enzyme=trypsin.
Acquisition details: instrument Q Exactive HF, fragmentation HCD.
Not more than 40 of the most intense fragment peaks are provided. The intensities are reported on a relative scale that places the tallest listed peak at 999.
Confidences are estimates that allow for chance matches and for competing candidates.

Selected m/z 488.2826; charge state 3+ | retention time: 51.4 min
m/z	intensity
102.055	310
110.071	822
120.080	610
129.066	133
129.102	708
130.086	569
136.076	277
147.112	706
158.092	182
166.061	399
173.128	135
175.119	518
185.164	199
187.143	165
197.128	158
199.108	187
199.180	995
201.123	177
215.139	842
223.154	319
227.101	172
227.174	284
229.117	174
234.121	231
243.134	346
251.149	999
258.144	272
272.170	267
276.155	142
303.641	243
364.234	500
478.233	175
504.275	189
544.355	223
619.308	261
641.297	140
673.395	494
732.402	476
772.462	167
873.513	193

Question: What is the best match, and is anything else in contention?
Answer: IHLPETVEQLRK, 99%

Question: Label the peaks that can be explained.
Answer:
y1 147.112
y4 544.355
y5 673.395
y6 772.462
y7 873.513
b2 251.149
b3 364.234
y1-18 129.102
y1-17 130.086
a2 223.154
imm. E 102.055
imm. H 110.071

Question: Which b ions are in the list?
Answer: b2 and b3.

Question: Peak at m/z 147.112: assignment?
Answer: The ion y1 accounts for m/z 147.112: the last residue (K), charge 1+.